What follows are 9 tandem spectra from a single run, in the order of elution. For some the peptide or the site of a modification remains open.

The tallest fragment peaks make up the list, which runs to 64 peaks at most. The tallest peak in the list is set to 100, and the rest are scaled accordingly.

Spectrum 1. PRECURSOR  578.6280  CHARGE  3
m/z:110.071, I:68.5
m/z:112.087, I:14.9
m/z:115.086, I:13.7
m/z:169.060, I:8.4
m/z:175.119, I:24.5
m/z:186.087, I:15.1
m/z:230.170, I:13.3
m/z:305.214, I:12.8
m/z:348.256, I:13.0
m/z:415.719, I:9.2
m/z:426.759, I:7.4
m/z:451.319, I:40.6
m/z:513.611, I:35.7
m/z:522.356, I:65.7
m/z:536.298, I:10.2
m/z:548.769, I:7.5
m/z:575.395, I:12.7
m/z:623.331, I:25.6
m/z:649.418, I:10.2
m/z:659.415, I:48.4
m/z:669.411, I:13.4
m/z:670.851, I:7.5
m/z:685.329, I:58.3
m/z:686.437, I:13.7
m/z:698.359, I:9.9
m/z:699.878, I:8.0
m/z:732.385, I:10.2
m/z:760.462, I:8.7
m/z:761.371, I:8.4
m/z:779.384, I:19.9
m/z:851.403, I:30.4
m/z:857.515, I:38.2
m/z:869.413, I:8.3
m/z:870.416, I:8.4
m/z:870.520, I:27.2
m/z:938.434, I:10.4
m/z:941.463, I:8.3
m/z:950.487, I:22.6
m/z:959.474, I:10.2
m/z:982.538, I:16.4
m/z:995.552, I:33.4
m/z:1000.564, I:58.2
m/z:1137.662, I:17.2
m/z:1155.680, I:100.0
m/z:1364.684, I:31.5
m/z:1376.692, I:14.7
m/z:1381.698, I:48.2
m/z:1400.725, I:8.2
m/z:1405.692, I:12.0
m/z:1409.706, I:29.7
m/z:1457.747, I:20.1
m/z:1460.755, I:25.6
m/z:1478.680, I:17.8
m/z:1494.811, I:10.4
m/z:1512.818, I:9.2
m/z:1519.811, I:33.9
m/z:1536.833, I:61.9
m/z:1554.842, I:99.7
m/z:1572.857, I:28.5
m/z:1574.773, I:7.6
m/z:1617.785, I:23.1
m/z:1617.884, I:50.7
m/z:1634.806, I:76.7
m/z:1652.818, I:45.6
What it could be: {"[TMTpro]-SSGSSS[Phospho]PTHAK[TMTpro]": "70%", "[TMTpro]-SSGSS[Phospho]SPTHAK[TMTpro]": "25%"}
Same sequence; the site is what is uncertain.
Fragment ions (first sequence): imm(H) = 110.071, cleaved tag = 305.214, y1+ = 451.319, y2+ = 522.356, b3+ = 536.298, b4+ = 623.331, y3+ = 659.415, y4+ = 760.462, b6-H3PO4+ = 779.384, y5+ = 857.515

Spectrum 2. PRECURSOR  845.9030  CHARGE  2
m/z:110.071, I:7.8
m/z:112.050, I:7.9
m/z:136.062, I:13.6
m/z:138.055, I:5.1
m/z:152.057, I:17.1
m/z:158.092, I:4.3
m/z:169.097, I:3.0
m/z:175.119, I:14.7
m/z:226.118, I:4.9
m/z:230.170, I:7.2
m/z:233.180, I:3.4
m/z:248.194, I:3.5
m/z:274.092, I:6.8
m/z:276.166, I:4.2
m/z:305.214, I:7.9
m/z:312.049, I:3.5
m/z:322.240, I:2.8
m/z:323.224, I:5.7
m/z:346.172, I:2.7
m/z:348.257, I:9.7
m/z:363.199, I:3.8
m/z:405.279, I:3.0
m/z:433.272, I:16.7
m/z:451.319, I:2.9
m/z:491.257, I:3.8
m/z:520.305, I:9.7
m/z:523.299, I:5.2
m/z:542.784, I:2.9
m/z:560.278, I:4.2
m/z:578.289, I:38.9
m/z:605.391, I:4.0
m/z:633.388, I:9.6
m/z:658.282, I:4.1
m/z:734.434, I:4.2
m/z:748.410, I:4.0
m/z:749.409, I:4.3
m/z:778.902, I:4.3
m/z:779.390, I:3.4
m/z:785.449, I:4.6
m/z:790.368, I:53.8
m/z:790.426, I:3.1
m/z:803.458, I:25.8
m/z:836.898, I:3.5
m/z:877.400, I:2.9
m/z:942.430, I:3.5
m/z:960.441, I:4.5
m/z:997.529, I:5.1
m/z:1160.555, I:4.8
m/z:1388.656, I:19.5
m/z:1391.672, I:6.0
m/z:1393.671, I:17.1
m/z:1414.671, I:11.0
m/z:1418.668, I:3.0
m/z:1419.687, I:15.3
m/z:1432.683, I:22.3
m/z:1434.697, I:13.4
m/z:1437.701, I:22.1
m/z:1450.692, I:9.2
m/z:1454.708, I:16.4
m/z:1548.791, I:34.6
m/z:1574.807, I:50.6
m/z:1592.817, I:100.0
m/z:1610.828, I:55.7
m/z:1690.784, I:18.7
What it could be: {"[TMTpro]-QSLTS[Phospho]PDSQSTR": "95%", "[TMTpro]-QSLT[Phospho]SPDSQSTR": "5%"}
Same sequence; the site is what is uncertain.
Fragment ions (first sequence): y1-NH3+ = 158.092, y1+ = 175.119, y2+ = 276.166, cleaved tag = 305.214, y3-NH3+ = 346.172, y3+ = 363.199, a1+ = 405.279, b1+ = 433.272, y4+ = 491.257, b2+ = 520.305, y5-H2O+ = 560.278, y5+ = 578.289, a3+ = 605.391, b3+ = 633.388, b4+ = 734.434, y7+ = 790.368, b5-H3PO4+ = 803.458, prec-H2O++ = 836.898, y9-H3PO4+ = 960.441, y11-H3PO4+ = 1160.555, prec+ = 1690.784

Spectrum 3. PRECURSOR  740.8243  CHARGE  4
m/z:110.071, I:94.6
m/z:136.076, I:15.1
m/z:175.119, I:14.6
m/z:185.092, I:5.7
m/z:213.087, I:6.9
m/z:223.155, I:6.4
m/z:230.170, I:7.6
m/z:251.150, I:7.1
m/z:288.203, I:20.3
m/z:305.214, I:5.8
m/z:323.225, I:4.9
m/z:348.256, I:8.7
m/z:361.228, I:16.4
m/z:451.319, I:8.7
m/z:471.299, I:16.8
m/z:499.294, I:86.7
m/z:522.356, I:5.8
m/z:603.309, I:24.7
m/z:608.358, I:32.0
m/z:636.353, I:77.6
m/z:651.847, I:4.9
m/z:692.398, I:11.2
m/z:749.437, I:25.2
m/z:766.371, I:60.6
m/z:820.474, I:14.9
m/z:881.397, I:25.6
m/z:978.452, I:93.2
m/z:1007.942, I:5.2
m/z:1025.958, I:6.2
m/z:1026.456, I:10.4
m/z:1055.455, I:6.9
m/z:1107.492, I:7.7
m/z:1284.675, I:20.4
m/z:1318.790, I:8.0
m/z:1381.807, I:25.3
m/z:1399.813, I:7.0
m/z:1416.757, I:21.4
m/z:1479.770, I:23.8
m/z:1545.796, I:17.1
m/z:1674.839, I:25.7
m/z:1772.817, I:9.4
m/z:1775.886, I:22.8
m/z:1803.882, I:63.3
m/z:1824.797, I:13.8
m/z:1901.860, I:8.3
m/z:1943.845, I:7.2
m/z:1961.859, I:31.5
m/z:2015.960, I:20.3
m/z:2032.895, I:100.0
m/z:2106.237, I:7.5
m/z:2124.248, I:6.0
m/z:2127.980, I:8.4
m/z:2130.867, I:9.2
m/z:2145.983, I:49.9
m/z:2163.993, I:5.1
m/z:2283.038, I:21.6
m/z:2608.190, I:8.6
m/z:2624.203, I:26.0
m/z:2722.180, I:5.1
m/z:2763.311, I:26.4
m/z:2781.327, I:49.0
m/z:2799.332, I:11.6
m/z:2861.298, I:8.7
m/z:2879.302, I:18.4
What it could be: {"[TMTpro]-GHHLAHY[Phospho]RAS[Phospho]EEEPDYGEELR isolated at M+1": "99%"}
Fragment ions: imm(H) = 110.071, imm(Y) = 136.076, y1+ = 175.119, internal PD-CO = 185.092, internal PD = 213.087, internal HL-CO = 223.155, internal HL = 251.150, y2+ = 288.203, cleaved tag = 305.214, a2+ = 471.299, b2+ = 499.294, y5+ = 603.309, a3+ = 608.358, b3+ = 636.353, b4+ = 749.437, y6+ = 766.371, b5+ = 820.474, y7+ = 881.397, y8+ = 978.452, y9+ = 1107.492

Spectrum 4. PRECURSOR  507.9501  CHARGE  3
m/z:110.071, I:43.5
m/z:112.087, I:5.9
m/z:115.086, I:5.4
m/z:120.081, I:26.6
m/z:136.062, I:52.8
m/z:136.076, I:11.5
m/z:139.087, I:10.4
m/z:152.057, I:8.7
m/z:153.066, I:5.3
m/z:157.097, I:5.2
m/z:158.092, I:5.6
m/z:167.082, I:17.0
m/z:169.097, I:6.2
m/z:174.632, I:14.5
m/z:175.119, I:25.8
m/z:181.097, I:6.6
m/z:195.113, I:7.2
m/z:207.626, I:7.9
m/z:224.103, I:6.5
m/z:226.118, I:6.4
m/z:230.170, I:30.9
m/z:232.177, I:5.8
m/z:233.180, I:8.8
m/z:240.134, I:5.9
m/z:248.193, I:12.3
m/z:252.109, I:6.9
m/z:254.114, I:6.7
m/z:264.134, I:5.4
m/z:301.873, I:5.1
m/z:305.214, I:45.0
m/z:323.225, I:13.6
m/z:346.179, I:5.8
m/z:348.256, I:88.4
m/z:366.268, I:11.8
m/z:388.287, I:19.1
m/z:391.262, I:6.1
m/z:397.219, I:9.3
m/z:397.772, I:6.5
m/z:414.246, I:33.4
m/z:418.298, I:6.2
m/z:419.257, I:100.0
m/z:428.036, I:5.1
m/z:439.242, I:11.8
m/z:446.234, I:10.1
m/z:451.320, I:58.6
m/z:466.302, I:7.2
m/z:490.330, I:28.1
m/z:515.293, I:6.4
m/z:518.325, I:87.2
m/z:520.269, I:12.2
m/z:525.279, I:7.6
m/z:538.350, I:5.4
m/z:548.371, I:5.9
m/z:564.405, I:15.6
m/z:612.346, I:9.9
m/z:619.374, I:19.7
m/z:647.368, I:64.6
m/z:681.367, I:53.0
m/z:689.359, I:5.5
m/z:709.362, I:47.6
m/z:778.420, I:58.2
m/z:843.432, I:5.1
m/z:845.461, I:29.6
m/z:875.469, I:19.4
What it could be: {"[TMTpro]-NVEPPS[Dehydrated]PTPAAR": "90%"}
Fragment ions: imm(R-NH3) = 112.087, internal PS[Dehydrated]-CO = 139.087, y1-NH3+ = 158.092, internal PS[Dehydrated] = 167.082, internal PA = 169.097, y1+ = 175.119, internal PP = 195.113, y4++ = 207.626, internal PAA = 240.134, internal PPS[Dehydrated] = 264.134, cleaved tag = 305.214, a1+ = 391.262, y4-NH3+ = 397.219, y4+ = 414.246, b1+ = 419.257, a2+ = 490.330, y5+ = 515.293, b2+ = 518.325, y6+ = 612.346, a3+ = 619.374, b3+ = 647.368, y7+ = 681.367, y8+ = 778.420, y9+ = 875.469

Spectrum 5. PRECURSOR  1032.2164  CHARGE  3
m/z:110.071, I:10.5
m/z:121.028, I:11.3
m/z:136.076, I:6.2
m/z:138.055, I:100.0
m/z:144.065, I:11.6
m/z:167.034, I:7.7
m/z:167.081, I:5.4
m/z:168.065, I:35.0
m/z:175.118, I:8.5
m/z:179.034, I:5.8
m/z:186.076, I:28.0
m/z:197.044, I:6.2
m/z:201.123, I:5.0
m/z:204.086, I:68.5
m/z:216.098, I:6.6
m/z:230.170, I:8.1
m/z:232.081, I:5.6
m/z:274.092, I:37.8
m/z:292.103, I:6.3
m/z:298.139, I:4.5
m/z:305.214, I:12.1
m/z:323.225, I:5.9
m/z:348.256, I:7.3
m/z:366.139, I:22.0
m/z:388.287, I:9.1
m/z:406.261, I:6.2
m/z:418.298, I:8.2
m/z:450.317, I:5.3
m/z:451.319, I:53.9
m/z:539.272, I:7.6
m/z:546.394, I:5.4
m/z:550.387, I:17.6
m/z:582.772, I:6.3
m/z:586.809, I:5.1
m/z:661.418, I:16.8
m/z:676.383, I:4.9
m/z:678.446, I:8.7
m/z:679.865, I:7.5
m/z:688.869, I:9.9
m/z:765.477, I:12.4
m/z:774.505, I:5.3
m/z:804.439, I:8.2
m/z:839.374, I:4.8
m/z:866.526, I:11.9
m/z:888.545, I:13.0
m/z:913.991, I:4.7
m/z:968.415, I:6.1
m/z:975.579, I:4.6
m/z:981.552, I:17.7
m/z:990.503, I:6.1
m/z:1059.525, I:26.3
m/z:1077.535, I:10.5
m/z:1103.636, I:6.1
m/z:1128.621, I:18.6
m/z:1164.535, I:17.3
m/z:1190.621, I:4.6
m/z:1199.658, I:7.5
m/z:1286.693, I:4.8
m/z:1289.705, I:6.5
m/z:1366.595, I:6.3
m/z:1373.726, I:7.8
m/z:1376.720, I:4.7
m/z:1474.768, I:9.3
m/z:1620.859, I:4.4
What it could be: {"LK[TMTpro]DLNSQADSLMTSSAFDTSQVK[TMTpro]": "99%"}
Fragment ions: cleaved tag = 305.214, y1+ = 451.319, b2+ = 546.394, y2+ = 550.387, b3+ = 661.418, y3+ = 678.446, b10-H2O++ = 679.865, b10++ = 688.869, y4+ = 765.477, b4+ = 774.505, y5+ = 866.526, b5+ = 888.545, b6+ = 975.579, y6+ = 981.552, b7+ = 1103.636, y7+ = 1128.621, y8+ = 1199.658, y9+ = 1286.693, b9+ = 1289.705, y10+ = 1373.726, b10+ = 1376.720, y11+ = 1474.768, b12+ = 1620.859

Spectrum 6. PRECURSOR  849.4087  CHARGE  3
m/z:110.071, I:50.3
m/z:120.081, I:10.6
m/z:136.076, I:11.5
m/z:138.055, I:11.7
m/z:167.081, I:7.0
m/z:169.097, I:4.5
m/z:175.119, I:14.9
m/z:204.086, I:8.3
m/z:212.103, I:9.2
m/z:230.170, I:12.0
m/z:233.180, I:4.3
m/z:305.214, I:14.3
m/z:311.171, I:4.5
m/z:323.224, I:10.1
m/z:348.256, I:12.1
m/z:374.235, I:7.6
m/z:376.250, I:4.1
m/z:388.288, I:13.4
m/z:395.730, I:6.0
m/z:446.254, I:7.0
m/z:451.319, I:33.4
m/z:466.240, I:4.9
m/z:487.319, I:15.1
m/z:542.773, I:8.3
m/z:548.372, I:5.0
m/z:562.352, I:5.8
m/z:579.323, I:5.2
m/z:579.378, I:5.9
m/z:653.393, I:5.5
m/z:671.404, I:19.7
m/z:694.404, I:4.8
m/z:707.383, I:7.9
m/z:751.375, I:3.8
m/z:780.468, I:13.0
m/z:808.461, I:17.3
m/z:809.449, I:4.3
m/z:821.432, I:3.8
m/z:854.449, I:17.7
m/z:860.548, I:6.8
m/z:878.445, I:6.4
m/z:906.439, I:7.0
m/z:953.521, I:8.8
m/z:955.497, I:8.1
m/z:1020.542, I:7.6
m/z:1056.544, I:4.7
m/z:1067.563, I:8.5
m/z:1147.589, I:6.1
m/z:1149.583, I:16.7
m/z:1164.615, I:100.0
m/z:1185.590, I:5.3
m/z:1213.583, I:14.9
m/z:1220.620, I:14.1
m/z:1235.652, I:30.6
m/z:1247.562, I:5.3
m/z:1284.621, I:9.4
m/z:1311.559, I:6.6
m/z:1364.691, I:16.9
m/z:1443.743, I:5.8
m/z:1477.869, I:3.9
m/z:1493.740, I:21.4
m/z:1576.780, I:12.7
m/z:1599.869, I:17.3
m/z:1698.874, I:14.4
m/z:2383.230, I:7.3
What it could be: {"[TMTpro]-S[Phospho]LPSHM[Oxidation]EEAPNVFQLYQR": "95%", "[TMTpro]-SLPS[Phospho]HM[Oxidation]EEAPNVFQLYQR": "5%"}
Same sequence; the site is what is uncertain.
Fragment ions (first sequence): imm(H) = 110.071, imm(F) = 120.081, imm(Y) = 136.076, internal AP = 169.097, y1+ = 175.119, internal PN = 212.103, cleaved tag = 305.214, internal PNV = 311.171, y3+ = 466.240, b2-H3PO4+ = 487.319, b7-H3PO4++ = 542.773, y4+ = 579.323, b4-H3PO4+ = 671.404, y5+ = 707.383, b4-H2O+ = 751.375, b5-H3PO4+ = 808.461, y6+ = 854.449, a5+ = 878.445, b5+ = 906.439, y7+ = 953.521, b6-H3PO4+ = 955.497, y8+ = 1067.563, y9-NH3+ = 1147.589, y9+ = 1164.615, b8-H3PO4+ = 1213.583, y10+ = 1235.652, b8-CH4SO+ = 1247.562, b9-H3PO4+ = 1284.621, b8+ = 1311.559, y11+ = 1364.691, y12+ = 1493.740, y13-CH4SO+ = 1576.780

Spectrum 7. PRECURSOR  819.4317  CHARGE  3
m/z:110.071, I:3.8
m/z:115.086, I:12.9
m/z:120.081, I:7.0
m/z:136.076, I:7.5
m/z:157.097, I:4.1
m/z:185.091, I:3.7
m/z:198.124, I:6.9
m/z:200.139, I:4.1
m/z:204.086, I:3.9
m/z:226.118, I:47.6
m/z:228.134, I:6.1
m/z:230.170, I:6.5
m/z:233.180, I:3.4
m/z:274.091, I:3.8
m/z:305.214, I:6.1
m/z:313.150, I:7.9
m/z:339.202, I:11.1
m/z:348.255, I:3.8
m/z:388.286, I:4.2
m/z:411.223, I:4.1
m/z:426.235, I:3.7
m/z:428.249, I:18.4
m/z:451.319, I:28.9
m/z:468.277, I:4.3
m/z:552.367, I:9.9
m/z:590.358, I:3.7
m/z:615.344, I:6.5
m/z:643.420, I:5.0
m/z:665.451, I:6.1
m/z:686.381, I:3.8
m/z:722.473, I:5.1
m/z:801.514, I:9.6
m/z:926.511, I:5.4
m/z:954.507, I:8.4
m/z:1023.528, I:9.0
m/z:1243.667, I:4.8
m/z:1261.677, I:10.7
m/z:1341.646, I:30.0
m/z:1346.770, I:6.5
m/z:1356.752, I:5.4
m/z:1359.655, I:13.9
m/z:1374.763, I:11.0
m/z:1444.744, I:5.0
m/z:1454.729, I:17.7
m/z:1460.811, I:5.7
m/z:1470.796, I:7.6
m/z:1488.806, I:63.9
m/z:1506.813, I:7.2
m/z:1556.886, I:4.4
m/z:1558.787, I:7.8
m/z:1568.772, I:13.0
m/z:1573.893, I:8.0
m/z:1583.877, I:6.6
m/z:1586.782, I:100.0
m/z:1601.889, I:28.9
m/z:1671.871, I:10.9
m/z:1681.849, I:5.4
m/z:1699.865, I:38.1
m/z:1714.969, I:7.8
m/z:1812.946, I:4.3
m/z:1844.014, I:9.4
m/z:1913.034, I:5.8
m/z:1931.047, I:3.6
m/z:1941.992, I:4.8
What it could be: {"[TMTpro]-RLS[Phospho]NVSSSGSINLLESPQLA": "70%", "[TMTpro]-RLSNVS[Phospho]SSGSINLLESPQLA": "5%", "[TMTpro]-RLSNVSSS[Phospho]GSINLLESPQLA": "5%", "[TMTpro]-RLSNVSS[Phospho]SGSINLLESPQLA": "5%"}
Same sequence; the site is what is uncertain.
Fragment ions (first sequence): internal SP-CO = 157.097, internal SP = 185.091, internal PQ-CO = 198.124, internal IN-CO = 200.139, internal PQ = 226.118, internal IN = 228.134, cleaved tag = 305.214, internal SPQ = 313.150, internal PQL = 339.202, y4-NH3+ = 411.223, internal SPQL = 426.235, y4+ = 428.249, b3-H3PO4+ = 643.420, a5+ = 926.511, b5+ = 954.507, b6-H2O+ = 1023.528, b10-H3PO4+ = 1261.677, b10-H2O+ = 1341.646, b10+ = 1359.655, b11-H3PO4+ = 1374.763, b11-H2O+ = 1454.729, b12-H3PO4+ = 1488.806, a12+ = 1558.787, b12-H2O+ = 1568.772, b12+ = 1586.782, b13-H3PO4+ = 1601.889, a13+ = 1671.871, b13-H2O+ = 1681.849, b13+ = 1699.865, b14-H3PO4+ = 1714.969, b14+ = 1812.946, b15-H3PO4+ = 1844.014, b16-H3PO4+ = 1931.047, b15+ = 1941.992

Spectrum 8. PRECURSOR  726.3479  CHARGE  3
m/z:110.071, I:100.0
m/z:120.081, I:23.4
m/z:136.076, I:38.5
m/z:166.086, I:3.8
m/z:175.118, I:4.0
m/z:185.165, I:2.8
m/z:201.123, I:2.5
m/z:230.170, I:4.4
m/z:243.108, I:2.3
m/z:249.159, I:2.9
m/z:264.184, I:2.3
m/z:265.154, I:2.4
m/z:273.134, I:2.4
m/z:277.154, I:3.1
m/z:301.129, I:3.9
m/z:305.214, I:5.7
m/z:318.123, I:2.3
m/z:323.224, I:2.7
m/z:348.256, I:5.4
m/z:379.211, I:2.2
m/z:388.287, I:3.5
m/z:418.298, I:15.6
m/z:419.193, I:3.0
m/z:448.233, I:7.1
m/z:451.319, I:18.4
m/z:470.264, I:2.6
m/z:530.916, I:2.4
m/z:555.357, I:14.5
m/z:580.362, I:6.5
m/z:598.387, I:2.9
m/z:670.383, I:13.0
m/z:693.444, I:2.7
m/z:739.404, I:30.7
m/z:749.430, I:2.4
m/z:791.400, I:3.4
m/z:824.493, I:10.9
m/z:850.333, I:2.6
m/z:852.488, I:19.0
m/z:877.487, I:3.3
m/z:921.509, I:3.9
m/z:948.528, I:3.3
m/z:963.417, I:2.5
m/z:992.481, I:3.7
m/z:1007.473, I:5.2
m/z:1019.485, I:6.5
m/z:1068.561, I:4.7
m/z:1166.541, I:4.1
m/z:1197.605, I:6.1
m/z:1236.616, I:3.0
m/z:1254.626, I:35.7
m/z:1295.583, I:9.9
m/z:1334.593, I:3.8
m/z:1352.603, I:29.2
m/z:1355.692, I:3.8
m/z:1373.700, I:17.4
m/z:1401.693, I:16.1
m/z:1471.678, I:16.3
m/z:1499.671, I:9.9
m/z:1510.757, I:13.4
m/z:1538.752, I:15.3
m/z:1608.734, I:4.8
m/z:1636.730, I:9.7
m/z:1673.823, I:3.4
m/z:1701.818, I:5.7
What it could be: {"[TMTpro]-LHDS[Phospho]ISEEGFHYLVF": "95%", "[TMTpro]-LHDSIS[Phospho]EEGFHYLVF": "5%"}
Same sequence; the site is what is uncertain.
Fragment ions (first sequence): imm(H) = 110.071, imm(F) = 120.081, imm(Y) = 136.076, y1+ = 166.086, internal IS = 201.123, internal YL-CO = 249.159, y2+ = 265.154, internal HY-CO = 273.134, internal YL = 277.154, internal HY = 301.129, cleaved tag = 305.214, b1+ = 418.298, b4++ = 419.193, b6-H3PO4++ = 470.264, b2+ = 555.357, b3+ = 670.383, b4-H3PO4+ = 739.404, b5-H3PO4+ = 852.488, b6-H2O+ = 1019.485, b7-H3PO4+ = 1068.561, b7+ = 1166.541, b8-H3PO4+ = 1197.605, b9-H3PO4+ = 1254.626, b8+ = 1295.583, b9-H2O+ = 1334.593, b9+ = 1352.603, b10-H3PO4+ = 1401.693, a10+ = 1471.678, b10+ = 1499.671, b11-H3PO4+ = 1538.752, a11+ = 1608.734, b11+ = 1636.730, b12-H3PO4+ = 1701.818

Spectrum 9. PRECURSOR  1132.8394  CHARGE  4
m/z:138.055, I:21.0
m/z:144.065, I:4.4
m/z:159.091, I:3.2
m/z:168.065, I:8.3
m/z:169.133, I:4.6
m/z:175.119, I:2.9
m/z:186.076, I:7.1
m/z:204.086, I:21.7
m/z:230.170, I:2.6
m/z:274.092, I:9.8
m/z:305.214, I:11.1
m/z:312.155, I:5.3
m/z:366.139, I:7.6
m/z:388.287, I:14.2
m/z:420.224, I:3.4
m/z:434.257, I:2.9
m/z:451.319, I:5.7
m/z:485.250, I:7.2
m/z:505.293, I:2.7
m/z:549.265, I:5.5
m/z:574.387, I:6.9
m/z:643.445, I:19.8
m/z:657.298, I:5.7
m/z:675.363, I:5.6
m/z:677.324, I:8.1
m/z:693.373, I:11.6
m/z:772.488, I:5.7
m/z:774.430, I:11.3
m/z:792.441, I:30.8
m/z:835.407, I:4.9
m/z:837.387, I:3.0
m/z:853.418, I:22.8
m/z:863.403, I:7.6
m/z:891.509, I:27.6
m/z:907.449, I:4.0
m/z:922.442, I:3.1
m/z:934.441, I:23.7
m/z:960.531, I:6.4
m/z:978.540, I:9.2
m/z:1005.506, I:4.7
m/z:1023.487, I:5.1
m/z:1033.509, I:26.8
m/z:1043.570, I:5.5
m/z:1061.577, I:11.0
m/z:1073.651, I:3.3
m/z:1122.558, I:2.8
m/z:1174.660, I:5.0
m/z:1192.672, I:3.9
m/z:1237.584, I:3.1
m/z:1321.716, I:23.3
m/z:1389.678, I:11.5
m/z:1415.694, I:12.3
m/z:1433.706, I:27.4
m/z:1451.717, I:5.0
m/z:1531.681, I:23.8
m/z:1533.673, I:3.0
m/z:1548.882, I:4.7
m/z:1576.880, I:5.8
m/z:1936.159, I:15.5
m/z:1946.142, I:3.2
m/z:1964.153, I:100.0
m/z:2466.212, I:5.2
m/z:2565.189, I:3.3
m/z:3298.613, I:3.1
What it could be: {"[TMTpro]-EASTVVSTLEPLK[TMTpro]PPPQEQWAVPVDVTS[Phospho]PVGDFYR isolated at M+1": "95%"}
Fragment ions: imm(W) = 159.091, y1+ = 175.119, cleaved tag = 305.214, internal PVD = 312.155, internal PPPQ = 420.224, b1+ = 434.257, y3+ = 485.250, b2+ = 505.293, internal PPPQE = 549.265, internal PLK[TMTpro] = 643.445, y5+ = 657.298, b4-H2O+ = 675.363, internal PPPQEQ = 677.324, b4+ = 693.373, internal EPLK[TMTpro] = 772.488, b5-H2O+ = 774.430, b5+ = 792.441, y7-H2O+ = 835.407, y7+ = 853.418, b6+ = 891.509, y8-H3PO4+ = 922.442, b7-H2O+ = 960.531, b7+ = 978.540, y9-H3PO4+ = 1023.487, b8-H2O+ = 1061.577, y10-H3PO4+ = 1122.558, b9-H2O+ = 1174.660, b9+ = 1192.672, y11-H3PO4+ = 1237.584, b10+ = 1321.716, y13-H3PO4+ = 1433.706, y13+ = 1531.681, a13+ = 1936.159, b13-H2O+ = 1946.142, b13+ = 1964.153, y22-H3PO4+ = 2466.212

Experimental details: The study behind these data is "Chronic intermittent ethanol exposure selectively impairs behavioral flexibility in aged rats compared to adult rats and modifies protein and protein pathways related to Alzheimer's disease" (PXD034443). The biological source of the sample is Rattus norvegicus. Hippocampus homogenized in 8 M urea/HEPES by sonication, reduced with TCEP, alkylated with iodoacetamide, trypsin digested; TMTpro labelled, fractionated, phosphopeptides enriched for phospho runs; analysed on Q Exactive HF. Sample conditions: material: hippocampus; time: aged (70 weeks old at start); extract: phosphopeptide enrichment; tmt mix: ethanol gavage and water gavage rats; fraction: 4. Digestion protease: trypsin. Run on Q Exactive HF.